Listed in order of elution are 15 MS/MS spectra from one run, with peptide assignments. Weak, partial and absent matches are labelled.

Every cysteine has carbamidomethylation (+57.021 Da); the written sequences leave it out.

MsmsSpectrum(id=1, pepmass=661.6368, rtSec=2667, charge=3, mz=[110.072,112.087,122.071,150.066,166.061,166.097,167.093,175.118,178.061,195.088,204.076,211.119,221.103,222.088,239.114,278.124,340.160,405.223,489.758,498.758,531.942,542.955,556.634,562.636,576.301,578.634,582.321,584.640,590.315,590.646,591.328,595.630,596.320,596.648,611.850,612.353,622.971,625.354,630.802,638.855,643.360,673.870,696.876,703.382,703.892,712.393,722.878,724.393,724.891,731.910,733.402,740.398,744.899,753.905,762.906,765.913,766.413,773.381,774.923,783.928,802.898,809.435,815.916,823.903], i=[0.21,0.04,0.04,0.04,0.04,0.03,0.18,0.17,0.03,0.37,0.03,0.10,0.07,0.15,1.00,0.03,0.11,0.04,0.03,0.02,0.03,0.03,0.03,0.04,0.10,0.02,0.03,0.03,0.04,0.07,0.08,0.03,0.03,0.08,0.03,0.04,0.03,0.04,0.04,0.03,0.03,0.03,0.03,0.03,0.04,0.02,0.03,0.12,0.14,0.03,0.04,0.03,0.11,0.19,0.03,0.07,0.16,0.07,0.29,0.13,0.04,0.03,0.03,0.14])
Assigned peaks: y1 (175.118) | y6 (643.360) | b2 (239.114) | b3 (340.160) | y6-H2O (625.354) | y7-H3PO4 (712.393) | y8-H3PO4 (809.435) | y8-H3PO4²⁺ (405.223) | y12-H3PO4²⁺ (630.802) | y15-H3PO4²⁺ (773.381) | y16-H3PO4²⁺ (823.903) | b2-H2O (221.103) | b10-H3PO4²⁺ (489.758) | a2 (211.119) | immonium H (110.072) | immonium R-NH3 (112.087)
Rank 1: THTTALAGRS(+79.97)PS(+79.97)PASGRR
Reliability: uncertain
Other contenders: THTTALAGRS(+79.97)PSPAS(+79.97)GRR - outside chance; THTT(+79.97)ALAGRSPS(+79.97)PASGRR - outside chance
The peaks do not settle the modification site.

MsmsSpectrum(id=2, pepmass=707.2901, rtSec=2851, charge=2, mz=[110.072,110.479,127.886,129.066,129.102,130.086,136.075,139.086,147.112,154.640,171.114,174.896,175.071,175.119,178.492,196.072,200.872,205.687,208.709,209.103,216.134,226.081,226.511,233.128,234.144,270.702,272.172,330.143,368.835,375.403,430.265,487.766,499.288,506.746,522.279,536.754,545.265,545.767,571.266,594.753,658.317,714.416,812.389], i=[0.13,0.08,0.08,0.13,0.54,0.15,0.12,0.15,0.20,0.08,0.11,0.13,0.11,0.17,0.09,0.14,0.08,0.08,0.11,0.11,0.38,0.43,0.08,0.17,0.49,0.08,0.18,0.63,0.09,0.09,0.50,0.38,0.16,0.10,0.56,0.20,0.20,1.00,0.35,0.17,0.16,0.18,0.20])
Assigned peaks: y1 (147.112) | y2 (234.144) | y4 (430.265) | y7 (812.389) | y9²⁺ (536.754) | b2 (175.071) | y1-H2O (129.102) | y1-NH3 (130.086) | y2-H2O (216.134) | y5-H3PO4 (499.288) | y7-H3PO4 (714.416) | y9-H3PO4²⁺ (487.766) | y10-H3PO4²⁺ (571.266) | immonium Y (136.075)
Rank 1: SSS(+79.97)PYSKS(+79.97)PVSK
Reliability: probable
Intensity explained: 41% | Order not shown by the fragments: P4-Y5, S6-S8, P9-V10

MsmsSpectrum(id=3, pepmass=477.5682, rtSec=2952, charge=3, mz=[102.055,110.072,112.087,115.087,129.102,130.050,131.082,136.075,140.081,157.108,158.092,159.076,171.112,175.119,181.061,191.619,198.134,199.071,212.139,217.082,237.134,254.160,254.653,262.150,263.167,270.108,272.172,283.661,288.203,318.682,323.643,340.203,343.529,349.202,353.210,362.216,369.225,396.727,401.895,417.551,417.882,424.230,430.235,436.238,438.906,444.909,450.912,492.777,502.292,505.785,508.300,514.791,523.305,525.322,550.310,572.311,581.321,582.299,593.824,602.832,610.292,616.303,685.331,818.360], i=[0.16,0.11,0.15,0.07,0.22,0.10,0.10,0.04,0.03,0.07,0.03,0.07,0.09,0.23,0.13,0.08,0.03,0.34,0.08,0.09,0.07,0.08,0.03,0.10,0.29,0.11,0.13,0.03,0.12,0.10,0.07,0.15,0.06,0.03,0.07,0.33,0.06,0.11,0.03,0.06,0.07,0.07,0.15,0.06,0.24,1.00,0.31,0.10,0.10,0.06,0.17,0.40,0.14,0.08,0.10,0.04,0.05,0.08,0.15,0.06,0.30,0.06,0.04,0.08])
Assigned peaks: y1 (175.119) | y2 (272.172) | y4 (525.322) | y4²⁺ (263.167) | y6²⁺ (362.216) | b1 (130.050) | b2 (217.082) | y1-H2O (157.108) | y1-NH3 (158.092) | y2-H2O (254.160) | y4-NH3 (508.300) | y4-NH3²⁺ (254.653) | y6-H2O²⁺ (353.210) | y7-H3PO4²⁺ (396.727) | y9-H3PO4²⁺ (523.305) | b2-H2O (199.071) | b3-H2O (270.108) | b6-H3PO4 (610.292) | a1 (102.055) | precursor-H3PO4³⁺ (444.909) | int(SA-CO) (131.082) | int(SA) (159.076) | immonium R-NH3 (112.087)
Rank 1: (+42.01)-SSAPRS(+79.97)PTPRPR
Reliability: probable
Other contenders: (+42.01)-SSAPRSPT(+79.97)PRPR - outside chance
The peaks do not settle the modification site.
Intensity explained: 51% | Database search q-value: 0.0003 | Order not shown by the fragments: A3-S6, P7-T8, P9-R10

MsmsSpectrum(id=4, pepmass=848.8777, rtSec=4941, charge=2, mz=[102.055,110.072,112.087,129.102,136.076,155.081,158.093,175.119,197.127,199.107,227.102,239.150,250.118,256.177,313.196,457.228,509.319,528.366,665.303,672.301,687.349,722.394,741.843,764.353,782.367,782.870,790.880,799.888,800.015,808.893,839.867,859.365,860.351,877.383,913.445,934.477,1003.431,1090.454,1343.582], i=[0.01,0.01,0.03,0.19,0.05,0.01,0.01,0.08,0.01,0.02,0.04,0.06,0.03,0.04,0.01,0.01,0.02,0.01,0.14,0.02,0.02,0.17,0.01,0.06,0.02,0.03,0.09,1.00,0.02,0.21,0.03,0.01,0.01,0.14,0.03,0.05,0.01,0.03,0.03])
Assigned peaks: y1 (175.119) | y6 (665.303) | y8 (877.383) | b2 (256.177) | b3 (313.196) | b5 (509.319) | y1-NH3 (158.093) | y8-H2O (859.365) | y8-NH3 (860.351) | y10-H3PO4 (1003.431) | y11-H3PO4 (1090.454) | y14-H3PO4²⁺ (672.301) | b2-NH3 (239.150) | b8-H3PO4 (722.394) | b10-H3PO4 (934.477) | precursor-H3PO4²⁺ (799.888) | precursor-H2O²⁺ (839.867) | int(GP) (155.081) | int(PV) (197.127) | immonium R-NH3 (112.087)
Rank 1: VRGPVSGS(+79.97)PDSMNASR
Reliability: probable
Intensity explained: 68% | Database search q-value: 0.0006 | Order not shown by the fragments: V1-R2, P4-V5, S6-S8, P9-D10, S11-S15

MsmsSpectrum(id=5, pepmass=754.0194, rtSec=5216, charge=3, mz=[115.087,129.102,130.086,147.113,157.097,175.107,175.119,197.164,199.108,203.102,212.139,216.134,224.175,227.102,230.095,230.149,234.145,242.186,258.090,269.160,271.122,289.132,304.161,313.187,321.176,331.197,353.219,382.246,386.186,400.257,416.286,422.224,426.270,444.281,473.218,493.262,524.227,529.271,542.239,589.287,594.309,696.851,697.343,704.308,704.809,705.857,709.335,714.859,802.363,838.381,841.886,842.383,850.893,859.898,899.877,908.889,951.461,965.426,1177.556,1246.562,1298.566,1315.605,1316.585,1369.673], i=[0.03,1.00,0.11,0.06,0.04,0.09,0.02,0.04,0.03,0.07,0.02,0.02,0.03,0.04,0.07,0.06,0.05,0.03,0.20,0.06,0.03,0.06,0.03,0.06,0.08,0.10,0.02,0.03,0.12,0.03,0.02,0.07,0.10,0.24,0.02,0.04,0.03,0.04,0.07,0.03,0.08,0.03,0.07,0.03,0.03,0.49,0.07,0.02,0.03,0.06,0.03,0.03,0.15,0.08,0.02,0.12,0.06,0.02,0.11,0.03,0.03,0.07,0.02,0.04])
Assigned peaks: y1 (147.113) | y2 (234.145) | y3 (321.176) | y4 (422.224) | y5 (493.262) | y6 (594.309) | y7 (709.335) | y8 (838.381) | y9 (951.461) | y11 (1177.556) | y11²⁺ (589.287) | y16²⁺ (908.889) | y17²⁺ (965.426) | b2 (203.102) | b3 (331.197) | b4 (444.281) | y1-H2O (129.102) | y1-NH3 (130.086) | y2-H2O (216.134) | y16-H3PO4²⁺ (859.898) | y16-H2O²⁺ (899.877) | b3-H2O (313.187) | b3-H2O²⁺ (157.097) | b4-H2O (426.270) | a2 (175.107) | a4 (416.286) | int(PCK) (386.186) | int(PCKS) (473.218)
Rank 1: TTKIPCKSS(+79.97)PELEDTATSSK
Reliability: favoured
Other contenders: TTKIPCKS(+79.97)SPELEDTATSSK - outside chance
The peaks do not settle the modification site.

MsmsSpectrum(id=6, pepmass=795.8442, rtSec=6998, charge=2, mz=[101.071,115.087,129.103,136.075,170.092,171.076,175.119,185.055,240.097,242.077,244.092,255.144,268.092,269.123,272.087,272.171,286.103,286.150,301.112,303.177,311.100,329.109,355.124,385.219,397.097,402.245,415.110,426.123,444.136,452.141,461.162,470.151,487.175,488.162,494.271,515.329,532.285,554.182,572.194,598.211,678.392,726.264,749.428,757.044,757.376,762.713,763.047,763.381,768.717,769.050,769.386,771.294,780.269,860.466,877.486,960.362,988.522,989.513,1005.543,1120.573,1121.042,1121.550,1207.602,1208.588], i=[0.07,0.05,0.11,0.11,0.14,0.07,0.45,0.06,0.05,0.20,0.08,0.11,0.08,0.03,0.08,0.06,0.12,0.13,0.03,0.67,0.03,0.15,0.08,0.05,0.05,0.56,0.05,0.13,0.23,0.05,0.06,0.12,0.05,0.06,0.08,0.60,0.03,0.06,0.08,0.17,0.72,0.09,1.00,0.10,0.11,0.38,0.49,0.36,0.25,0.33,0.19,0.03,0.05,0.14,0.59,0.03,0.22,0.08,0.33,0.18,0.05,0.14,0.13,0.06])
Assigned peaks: y1 (175.119) | y2 (303.177) | y3 (402.245) | y4 (515.329) | y5 (678.392) | y6 (749.428) | y7 (877.486) | y8 (1005.543) | y9 (1120.573) | y10 (1207.602) | y2-NH3 (286.150) | y3-NH3 (385.219) | y7-NH3 (860.466) | y8-NH3 (988.522) | b2-H3PO4 (171.076) | b3-H3PO4 (286.103) | b5-H3PO4 (488.162) | int(DQ) (244.092) | immonium Q (101.071) | immonium Y (136.075)
Rank 1: TS(+79.97)DSDQQAYLVQR
Reliability: favoured
Other contenders: T(+79.97)SDSDQQAYLVQR - outside chance
The peaks do not settle the modification site.

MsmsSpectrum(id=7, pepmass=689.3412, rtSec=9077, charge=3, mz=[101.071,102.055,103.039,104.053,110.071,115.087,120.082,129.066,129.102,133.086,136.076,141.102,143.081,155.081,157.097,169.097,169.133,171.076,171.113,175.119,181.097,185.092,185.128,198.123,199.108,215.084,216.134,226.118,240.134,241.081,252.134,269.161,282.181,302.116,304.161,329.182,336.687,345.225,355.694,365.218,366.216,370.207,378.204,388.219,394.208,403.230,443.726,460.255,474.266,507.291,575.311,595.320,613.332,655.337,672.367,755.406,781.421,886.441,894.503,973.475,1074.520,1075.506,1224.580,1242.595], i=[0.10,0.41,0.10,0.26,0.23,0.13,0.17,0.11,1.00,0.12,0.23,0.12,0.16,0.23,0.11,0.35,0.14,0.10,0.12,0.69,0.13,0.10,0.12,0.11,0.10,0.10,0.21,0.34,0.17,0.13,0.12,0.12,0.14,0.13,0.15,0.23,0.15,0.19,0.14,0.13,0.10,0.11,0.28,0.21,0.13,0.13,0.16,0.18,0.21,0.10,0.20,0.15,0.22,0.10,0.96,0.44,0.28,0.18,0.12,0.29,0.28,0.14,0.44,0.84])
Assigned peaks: y1 (175.119) | y2 (304.161) | y3 (403.230) | y4 (474.266) | y5 (575.311) | y6 (672.367) | y6²⁺ (336.687) | b2 (216.134) | b4 (388.219) | b7 (613.332) | b8²⁺ (355.694) | b9 (781.421) | b10 (894.503) | y6-NH3 (655.337) | y7-H3PO4 (755.406) | y7-H3PO4²⁺ (378.204) | y8-H3PO4 (886.441) | y8-H3PO4²⁺ (443.726) | y9-H3PO4 (973.475) | y10-H3PO4 (1074.520) | b2-H2O (198.123) | b2-NH3 (199.108) | b3-H2O (269.161) | b4-H2O (370.207) | b7-H2O (595.320) | int(GA-CO) (101.071) | int(GA) (129.066) | int(AP-CO) (141.102) | int(PG) (155.081) | int(AP) (169.097) | int(AV) (171.113) | int(AL) (185.128) | int(PGA) (226.118) | int(APA) (240.134) | int(PAL) (282.181) | int(PGAPA) (394.208) | int(PGAPAL) (507.291) | immonium E (102.055) | immonium M (104.053)
Rank 1: SKATPGAPALTSMT(+79.97)PTAVER
Reliability: secure
Intensity explained: 61% | Order not shown by the fragments: S1-K2, A3-T4, P5-A7, T11-T14

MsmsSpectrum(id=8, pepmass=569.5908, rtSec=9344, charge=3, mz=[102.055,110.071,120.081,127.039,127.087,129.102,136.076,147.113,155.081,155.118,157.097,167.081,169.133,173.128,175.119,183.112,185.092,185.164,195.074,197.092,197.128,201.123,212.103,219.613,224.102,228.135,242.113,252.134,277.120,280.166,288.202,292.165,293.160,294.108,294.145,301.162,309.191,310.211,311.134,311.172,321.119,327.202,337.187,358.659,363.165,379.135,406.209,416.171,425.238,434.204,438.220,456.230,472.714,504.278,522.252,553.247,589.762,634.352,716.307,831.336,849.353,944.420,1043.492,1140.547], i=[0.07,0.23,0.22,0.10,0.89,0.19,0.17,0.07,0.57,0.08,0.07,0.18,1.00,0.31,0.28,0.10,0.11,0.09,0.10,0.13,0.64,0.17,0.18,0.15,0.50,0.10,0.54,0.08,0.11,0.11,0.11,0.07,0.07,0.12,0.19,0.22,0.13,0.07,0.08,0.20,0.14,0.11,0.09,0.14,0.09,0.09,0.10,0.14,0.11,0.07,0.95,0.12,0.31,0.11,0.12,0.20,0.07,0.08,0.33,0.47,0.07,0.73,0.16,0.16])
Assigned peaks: y1 (175.119) | b2 (155.081) | b3 (242.113) | y3-H3PO4 (301.162) | y4-H3PO4 (438.220) | y4-H3PO4²⁺ (219.613) | y5-H3PO4 (553.247) | y6-H3PO4 (716.307) | y6-H3PO4²⁺ (358.659) | y7-H3PO4 (831.336) | y7-H3PO4²⁺ (416.171) | y8-H3PO4 (944.420) | y8-H3PO4²⁺ (472.714) | y9-H3PO4 (1043.492) | y9-H3PO4²⁺ (522.252) | y10-H3PO4 (1140.547) | b3-H2O (224.102) | b4-H2O (337.187) | a2 (127.087) | int(PS-CO) (157.097) | int(PS-H2O) (167.081) | int(PV-CO) (169.133) | int(SL-CO) (173.128) | int(SL-H2O) (183.112) | int(PS) (185.092) | int(PV) (197.128) | int(SL) (201.123) | int(NP) (212.103) | int(LN) (228.135) | int(PVL) (310.211) | int(NPV) (311.172) | int(PVLD) (425.238) | immonium H (110.071) | immonium Y (136.076)
Rank 1: GPSLNPVLDYDHGS(+79.97)R
Reliability: secure
Intensity explained: 77% | Order not shown by the fragments: G1-P2, L4-S14

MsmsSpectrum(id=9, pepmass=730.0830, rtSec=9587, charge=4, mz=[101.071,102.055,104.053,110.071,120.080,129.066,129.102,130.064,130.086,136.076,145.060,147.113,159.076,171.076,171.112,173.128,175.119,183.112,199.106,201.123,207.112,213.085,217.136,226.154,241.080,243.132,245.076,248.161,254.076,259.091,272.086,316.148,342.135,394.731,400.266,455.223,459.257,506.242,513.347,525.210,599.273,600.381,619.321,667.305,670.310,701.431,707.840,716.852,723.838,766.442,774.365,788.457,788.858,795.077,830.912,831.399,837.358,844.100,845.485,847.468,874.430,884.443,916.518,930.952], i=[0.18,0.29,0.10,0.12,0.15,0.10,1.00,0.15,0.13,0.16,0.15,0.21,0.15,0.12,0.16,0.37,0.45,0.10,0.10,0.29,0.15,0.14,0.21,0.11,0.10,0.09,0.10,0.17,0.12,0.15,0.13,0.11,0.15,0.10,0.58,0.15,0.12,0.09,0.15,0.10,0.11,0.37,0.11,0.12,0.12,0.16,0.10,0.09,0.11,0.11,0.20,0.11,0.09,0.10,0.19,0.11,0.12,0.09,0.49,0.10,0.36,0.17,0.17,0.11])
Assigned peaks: y1 (147.113) | y2 (248.161) | y4 (506.242) | y5 (619.321) | y7 (884.443) | y11²⁺ (716.852) | y12²⁺ (774.365) | y13²⁺ (830.912) | y14²⁺ (874.430) | y15²⁺ (930.952) | b2 (159.076) | y1-H2O (129.102) | y1-NH3 (130.086) | y11-H2O²⁺ (707.840) | b4-H3PO4 (342.135) | b5-H3PO4 (455.223) | b7-H3PO4 (599.273) | b8-H3PO4 (670.310) | int(SDI) (316.148) | immonium Q (101.071) | immonium E (102.055) | immonium H (110.071) | immonium Y (136.076)
Rank 1: TGS(+79.97)NISGASSDISLDEQYKHQLEETK
Reliability: favoured
Other contenders: TGSNIS(+79.97)GASSDISLDEQYKHQLEETK - outside chance; T(+79.97)GSNISGASSDISLDEQYKHQLEETK - outside chance; TGSNISGASS(+79.97)DISLDEQYKHQLEETK - outside chance
The peaks do not settle the modification site.

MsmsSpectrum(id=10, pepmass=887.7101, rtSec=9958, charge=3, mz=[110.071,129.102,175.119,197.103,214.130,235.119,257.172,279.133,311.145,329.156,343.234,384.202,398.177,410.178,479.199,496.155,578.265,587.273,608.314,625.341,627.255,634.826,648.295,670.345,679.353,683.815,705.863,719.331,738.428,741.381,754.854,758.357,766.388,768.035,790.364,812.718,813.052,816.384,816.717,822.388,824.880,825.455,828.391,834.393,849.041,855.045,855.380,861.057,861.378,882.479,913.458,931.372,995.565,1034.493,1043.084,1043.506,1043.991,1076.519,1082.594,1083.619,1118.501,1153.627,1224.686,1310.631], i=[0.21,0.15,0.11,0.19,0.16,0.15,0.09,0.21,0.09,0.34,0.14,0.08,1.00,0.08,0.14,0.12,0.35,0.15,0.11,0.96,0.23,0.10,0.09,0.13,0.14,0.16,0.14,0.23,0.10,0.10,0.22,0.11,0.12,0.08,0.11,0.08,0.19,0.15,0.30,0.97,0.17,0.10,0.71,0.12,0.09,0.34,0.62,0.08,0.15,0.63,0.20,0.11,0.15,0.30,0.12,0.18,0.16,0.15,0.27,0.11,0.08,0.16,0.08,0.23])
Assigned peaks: y2 (279.133) | y5 (679.353) | y6 (766.388) | y7 (913.458) | y8 (1076.519) | y10 (1310.631) | b2 (214.130) | b3 (329.156) | b4 (496.155) | y17-H3PO4²⁺ (1034.493) | b2-NH3 (197.103) | b3-H2O (311.145) | b4-H3PO4 (398.177) | b11-H3PO4²⁺ (627.255) | precursor-H3PO4³⁺ (855.045) | immonium H (110.071) | precursor-H3PO4³⁺ M+1 (855.380)
Rank 1: GRDS(+79.97)PYQSRGS(+79.97)PHYFSPFRPY
Reliability: favoured
Other contenders: GRDS(+79.97)PYQS(+79.97)RGSPHYFSPFRPY - outside chance
The peaks do not settle the modification site.

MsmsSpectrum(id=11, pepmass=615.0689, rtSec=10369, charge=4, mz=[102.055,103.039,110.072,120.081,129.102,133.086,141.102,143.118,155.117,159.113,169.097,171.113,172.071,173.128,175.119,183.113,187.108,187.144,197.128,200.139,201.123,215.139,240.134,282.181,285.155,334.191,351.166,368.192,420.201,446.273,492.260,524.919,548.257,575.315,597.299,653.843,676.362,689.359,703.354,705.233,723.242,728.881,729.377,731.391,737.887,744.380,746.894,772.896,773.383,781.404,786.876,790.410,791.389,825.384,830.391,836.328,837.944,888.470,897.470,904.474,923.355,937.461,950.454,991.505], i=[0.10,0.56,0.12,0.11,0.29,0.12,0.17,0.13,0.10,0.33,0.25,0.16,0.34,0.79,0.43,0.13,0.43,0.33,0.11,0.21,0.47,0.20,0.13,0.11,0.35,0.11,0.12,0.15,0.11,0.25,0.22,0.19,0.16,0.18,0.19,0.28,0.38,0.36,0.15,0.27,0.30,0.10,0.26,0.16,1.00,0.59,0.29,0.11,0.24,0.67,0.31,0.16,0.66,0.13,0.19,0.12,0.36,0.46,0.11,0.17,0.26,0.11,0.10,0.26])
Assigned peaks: y1 (175.119) | y3 (420.201) | y4 (548.257) | y6 (744.380) | y13²⁺ (786.876) | y13³⁺ (524.919) | y14²⁺ (830.391) | y16²⁺ (937.461) | b2 (187.108) | y8-H3PO4 (950.454) | y10-H3PO4²⁺ (597.299) | y11-H3PO4²⁺ (653.843) | y12-H3PO4²⁺ (689.359) | y13-H3PO4²⁺ (737.887) | y14-H3PO4²⁺ (781.404) | y15-H3PO4²⁺ (837.944) | y16-H3PO4²⁺ (888.470) | b2-H2O (169.097) | b3-H2O (282.181) | a2 (159.113) | int(IG-CO) (143.118) | int(IG) (171.113) | int(GN) (172.071) | int(SI-CO) (173.128) | int(SI-H2O) (183.113) | int(IT-CO) (187.144) | int(PV) (197.128) | int(SI) (201.123) | int(IT) (215.139) | int(IGN) (285.155) | immonium H (110.072)
Rank 1: VSIGNITLSPAISRHS(+79.97)PVQMNR
Reliability: probable
Other contenders: VSIGNITLSPAIS(+79.97)RHSPVQMNR - outside chance
The peaks do not settle the modification site.
Intensity explained: 58% | Order not shown by the fragments: V1-S2, I3-I6, T7-L8, P10-S16, P17-V18, M20-N21

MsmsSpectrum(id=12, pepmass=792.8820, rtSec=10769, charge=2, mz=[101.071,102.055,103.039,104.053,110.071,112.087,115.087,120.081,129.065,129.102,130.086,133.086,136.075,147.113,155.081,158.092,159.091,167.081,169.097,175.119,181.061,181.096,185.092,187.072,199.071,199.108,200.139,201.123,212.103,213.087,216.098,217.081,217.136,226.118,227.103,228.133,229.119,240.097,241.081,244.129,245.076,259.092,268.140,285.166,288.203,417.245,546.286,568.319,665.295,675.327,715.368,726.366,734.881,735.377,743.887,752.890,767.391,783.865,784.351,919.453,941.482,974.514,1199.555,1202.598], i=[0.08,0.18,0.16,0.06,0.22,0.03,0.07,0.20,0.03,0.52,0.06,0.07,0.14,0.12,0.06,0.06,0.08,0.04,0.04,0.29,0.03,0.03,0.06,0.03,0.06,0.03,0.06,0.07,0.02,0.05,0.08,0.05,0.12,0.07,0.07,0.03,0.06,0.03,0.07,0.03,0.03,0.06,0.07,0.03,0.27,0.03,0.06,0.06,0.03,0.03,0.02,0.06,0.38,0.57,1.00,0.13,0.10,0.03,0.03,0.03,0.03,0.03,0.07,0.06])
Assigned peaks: y1 (175.119) | y2 (288.203) | y3 (417.245) | y4 (546.286) | y5 (675.327) | y7 (919.453) | b2 (285.166) | y1-NH3 (158.092) | y10-H3PO4 (1202.598) | b2-NH3 (268.140) | b5-H3PO4 (568.319) | b8-H3PO4 (941.482) | a1 (101.071) | precursor-H3PO4²⁺ (743.887) | precursor-H2O²⁺ (783.865) | immonium E (102.055) | immonium M (104.053) | immonium R-NH3 (112.087)
Rank 1: QRTLS(+79.97)MIEEEIR
Reliability: uncertain
Other contenders: QRT(+79.97)LSMIEEEIR - outside chance
The peaks do not settle the modification site.

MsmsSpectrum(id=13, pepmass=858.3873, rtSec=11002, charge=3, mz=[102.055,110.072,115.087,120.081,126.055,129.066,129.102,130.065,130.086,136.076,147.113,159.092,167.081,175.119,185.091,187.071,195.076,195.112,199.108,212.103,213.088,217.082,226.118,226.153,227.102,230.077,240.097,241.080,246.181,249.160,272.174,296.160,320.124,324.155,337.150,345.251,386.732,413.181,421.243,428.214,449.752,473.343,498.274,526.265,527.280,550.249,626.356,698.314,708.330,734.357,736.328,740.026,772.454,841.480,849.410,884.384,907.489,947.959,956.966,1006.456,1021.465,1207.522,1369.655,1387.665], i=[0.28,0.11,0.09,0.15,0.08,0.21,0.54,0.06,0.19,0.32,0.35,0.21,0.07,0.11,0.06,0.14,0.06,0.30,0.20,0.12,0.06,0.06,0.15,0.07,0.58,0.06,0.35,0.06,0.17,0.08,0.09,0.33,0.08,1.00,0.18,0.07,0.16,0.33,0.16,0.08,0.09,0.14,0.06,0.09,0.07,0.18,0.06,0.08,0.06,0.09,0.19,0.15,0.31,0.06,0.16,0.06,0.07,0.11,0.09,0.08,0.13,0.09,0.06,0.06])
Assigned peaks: y1 (147.113) | y2 (246.181) | y3 (345.251) | y4 (473.343) | y7 (772.454) | y7²⁺ (386.732) | b2 (240.097) | b3 (337.150) | y1-H2O (129.102) | y1-NH3 (130.086) | y8-H3PO4 (841.480) | y8-H3PO4²⁺ (421.243) | y14-H3PO4 (1387.665) | y18-H3PO4²⁺ (956.966) | b3-NH3 (320.124) | a2 (212.103) | int(GDG) (230.077) | int(PPE) (324.155) | int(PEW) (413.181) | int(PSDK) (428.214) | int(PEWI) (526.265) | int(PSDKV) (527.280) | int(PPEPE) (550.249) | int(PEWIGD) (698.314) | int(PPEPEW) (736.328) | immonium E (102.055) | immonium W (159.092)
Rank 1: (-17.03)-QQPPEPEWIGDGESTS(+79.97)PSDKVVK
Reliability: probable
Intensity explained: 54% | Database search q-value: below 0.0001 | Order not shown by the fragments: Q1-Q2, P4-S16, P17-D19

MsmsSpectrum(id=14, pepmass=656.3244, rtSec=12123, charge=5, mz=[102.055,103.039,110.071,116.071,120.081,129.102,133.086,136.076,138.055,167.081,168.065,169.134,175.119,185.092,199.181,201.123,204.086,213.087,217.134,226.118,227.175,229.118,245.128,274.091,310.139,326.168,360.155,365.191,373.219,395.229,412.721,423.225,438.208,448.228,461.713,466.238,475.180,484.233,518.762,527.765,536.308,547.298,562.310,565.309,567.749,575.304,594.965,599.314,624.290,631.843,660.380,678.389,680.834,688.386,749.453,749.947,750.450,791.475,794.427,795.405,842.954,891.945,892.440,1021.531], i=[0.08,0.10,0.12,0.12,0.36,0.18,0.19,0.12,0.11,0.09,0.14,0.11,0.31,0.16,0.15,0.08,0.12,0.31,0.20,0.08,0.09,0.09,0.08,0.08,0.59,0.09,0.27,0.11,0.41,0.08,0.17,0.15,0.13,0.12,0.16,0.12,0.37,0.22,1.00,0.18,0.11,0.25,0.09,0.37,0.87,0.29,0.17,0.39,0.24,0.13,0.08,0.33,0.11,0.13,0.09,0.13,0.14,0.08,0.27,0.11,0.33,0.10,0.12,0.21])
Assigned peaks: y1 (175.119) | y3 (373.219) | y5 (599.314) | y7²⁺ (461.713) | y9²⁺ (567.749) | y10²⁺ (624.290) | y11²⁺ (680.834) | y15²⁺ (891.945) | y15³⁺ (594.965) | b3 (365.191) | b4 (466.238) | b5 (565.309) | b6 (678.389) | b7 (791.475) | b9 (1021.531) | y7-H3PO4²⁺ (412.721) | y9-H3PO4²⁺ (518.762) | y10-H3PO4²⁺ (575.304) | y11-H3PO4²⁺ (631.843) | y12-H3PO4²⁺ (688.386) | y14-H3PO4²⁺ (794.427) | y15-H3PO4²⁺ (842.954) | b4-H2O (448.228) | b5-H2O (547.298) | b6-H2O (660.380) | int(DP-CO) (185.092) | int(IL-CO) (199.181) | int(TV) (201.123) | int(DP) (213.087) | int(PF-CO) (217.134) | int(IL) (227.175) | int(LD) (229.118) | int(PF) (245.128) | int(DPP) (310.139) | int(PDL) (326.168) | int(DPF) (360.155) | int(PPDL) (423.225) | int(DDPF) (475.180) | int(PPDLL) (536.308) | immonium E (102.055) | immonium H (110.071) | immonium F (120.081) | y15²⁺ M+1 (892.440)
Rank 1: INHTVILDDPFDDPPDLLIPDRS(+79.97)PEPTR
Reliability: secure
Intensity explained: 80% | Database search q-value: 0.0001 | Order not shown by the fragments: I1-H3, P10-D13, P14-L17, P20-D21, R22-S23, P24-E25, P26-T27

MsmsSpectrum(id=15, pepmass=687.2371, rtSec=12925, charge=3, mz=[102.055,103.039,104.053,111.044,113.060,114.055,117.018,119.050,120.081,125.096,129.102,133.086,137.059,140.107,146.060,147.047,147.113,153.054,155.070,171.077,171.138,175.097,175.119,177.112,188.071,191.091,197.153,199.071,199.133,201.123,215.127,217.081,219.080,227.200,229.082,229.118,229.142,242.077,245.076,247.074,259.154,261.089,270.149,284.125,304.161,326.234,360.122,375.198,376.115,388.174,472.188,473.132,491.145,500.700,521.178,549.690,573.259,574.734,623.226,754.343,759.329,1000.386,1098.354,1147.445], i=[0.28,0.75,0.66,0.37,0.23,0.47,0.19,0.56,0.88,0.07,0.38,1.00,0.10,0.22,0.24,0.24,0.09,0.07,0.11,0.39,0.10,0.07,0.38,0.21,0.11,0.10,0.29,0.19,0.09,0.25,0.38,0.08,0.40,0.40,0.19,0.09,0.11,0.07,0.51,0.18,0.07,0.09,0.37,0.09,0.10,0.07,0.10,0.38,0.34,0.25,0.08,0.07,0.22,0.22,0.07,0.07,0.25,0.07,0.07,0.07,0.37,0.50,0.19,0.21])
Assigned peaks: y1 (175.119) | y2 (304.161) | y3 (375.198) | b1 (114.055) | b2 (229.082) | b3 (360.122) | y5-H3PO4 (573.259) | y7-H3PO4 (759.329) | y9-H3PO4²⁺ (521.178) | y10-H3PO4²⁺ (549.690) | y11-H3PO4²⁺ (623.226) | int(DME) (376.115) | int(DMED) (491.145) | immonium E (102.055) | immonium M (104.053) | immonium F (120.081)
Rank 1: (+42.01)-ADMEDLFGS(+79.97)DADS(+79.97)EAER
Reliability: secure
Intensity explained: 31% | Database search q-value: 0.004 | Order not shown by the fragments: E4-E14

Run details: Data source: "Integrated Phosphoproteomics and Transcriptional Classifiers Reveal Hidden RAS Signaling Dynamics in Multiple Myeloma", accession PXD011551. organism=Homo sapiens. Conditions of this sample: health: multiple myeloma; strain: AMO-1; extract: phosphopeptide enrichment (Fe3+-IMAC). Protease used: trypsin. Measured on Q Exactive Plus (HCD).